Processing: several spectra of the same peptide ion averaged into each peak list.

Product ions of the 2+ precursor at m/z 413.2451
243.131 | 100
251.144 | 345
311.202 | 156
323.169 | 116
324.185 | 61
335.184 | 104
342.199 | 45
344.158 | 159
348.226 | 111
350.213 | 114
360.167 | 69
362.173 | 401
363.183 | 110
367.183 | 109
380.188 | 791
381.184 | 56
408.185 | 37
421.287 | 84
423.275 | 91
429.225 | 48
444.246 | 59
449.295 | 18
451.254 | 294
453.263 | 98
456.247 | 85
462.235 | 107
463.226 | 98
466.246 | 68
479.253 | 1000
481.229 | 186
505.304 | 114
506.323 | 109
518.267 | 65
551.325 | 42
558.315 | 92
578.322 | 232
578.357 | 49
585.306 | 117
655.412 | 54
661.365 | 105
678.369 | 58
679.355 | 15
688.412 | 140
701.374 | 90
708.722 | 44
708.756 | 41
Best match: HLEVVTK
ID confidence: firm, 98%
Next best: none
Modifications: none
Formula: C37H64N10O11
Share of listed intensity explained: 59%
Backbone bonds with an ion: 6 of 6
Order not shown by the fragments: none
Marked peaks:
m/z 688.41: y6
m/z 251.14: b2
m/z 380.19: b3
m/z 479.25: b4
m/z 578.32: b5
m/z 679.36: b6
m/z 558.32: y5-NH3
m/z 362.17: b3-H2O
m/z 661.37: b6-H2O
m/z 451.25: a4
m/z 243.13: internal LE
m/z 324.19: internal LEV-H2O
m/z 342.20: internal LEV
m/z 429.23: internal EVVT
m/z 363.18: b3-H2O M+1
m/z 381.18: b3 M+1

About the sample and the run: The sample was taken from Zea mays. Fragmentation used: CID.